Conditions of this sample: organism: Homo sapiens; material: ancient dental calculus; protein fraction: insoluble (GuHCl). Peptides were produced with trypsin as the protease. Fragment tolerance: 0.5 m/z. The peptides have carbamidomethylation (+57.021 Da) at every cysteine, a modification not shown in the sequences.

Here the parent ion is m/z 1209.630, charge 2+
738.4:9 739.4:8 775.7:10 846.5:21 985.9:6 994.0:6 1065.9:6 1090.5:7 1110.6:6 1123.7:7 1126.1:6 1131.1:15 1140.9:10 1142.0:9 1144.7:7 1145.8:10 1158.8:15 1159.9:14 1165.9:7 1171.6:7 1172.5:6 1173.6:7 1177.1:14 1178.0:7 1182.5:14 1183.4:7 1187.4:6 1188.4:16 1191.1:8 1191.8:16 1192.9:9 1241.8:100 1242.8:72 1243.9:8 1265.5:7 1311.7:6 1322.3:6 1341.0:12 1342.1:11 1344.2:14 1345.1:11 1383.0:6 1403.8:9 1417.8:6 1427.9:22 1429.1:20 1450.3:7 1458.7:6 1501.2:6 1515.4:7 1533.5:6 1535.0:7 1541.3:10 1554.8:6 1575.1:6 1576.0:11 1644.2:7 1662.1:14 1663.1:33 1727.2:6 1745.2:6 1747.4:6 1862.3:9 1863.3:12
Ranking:
* GVSVNVTVSFSVPQ[Deamidated]AVATGEAIER 45%
* GVSVN[Deamidated]VTVSFSVPQAVATGEAIER 15%
* GVSVNVTVSFSVPQAVATGEAIER via the M+1 peak 15%
Measured neutral mass: 2417.245 Da
Ions assigned under the best match:
738.4 9 unassigned
739.4 8 unassigned
775.7 10 y7
846.5 21 y8
985.9 6 unassigned
994.0 6 unassigned
1065.9 6 unassigned
1090.5 7 unassigned
1110.6 6 unassigned
1123.7 7 unassigned
1126.1 6 unassigned
1131.1 15 unassigned
1140.9 10 unassigned
1142.0 9 unassigned
1144.7 7 unassigned
1145.8 10 y11
1158.8 15 b12-H2O
1159.9 14 unassigned
1165.9 7 unassigned
1171.6 7 unassigned
1172.5 6 unassigned
1173.6 7 unassigned
1177.1 14 b12
1178.0 7 b12 13C
1182.5 14 unassigned
1183.4 7 unassigned
1187.4 6 unassigned
1188.4 16 unassigned
1191.1 8 unassigned
1191.8 16 unassigned
1192.9 9 unassigned
1241.8 100 unassigned
1242.8 72 unassigned
1243.9 8 unassigned
1265.5 7 unassigned
1311.7 6 unassigned
1322.3 6 unassigned
1341.0 12 unassigned
1342.1 11 unassigned
1344.2 14 unassigned
1345.1 11 unassigned
1383.0 6 unassigned
1403.8 9 unassigned
1417.8 6 unassigned
1427.9 22 unassigned
1429.1 20 unassigned
1450.3 7 unassigned
1458.7 6 unassigned
1501.2 6 unassigned
1515.4 7 unassigned
1533.5 6 unassigned
1535.0 7 unassigned
1541.3 10 unassigned
1554.8 6 unassigned
1575.1 6 unassigned
1576.0 11 y15
1644.2 7 b17
1662.1 14 unassigned
1663.1 33 y16
1727.2 6 b18-H2O
1745.2 6 unassigned
1747.4 6 unassigned
1862.3 9 unassigned
1863.3 12 y18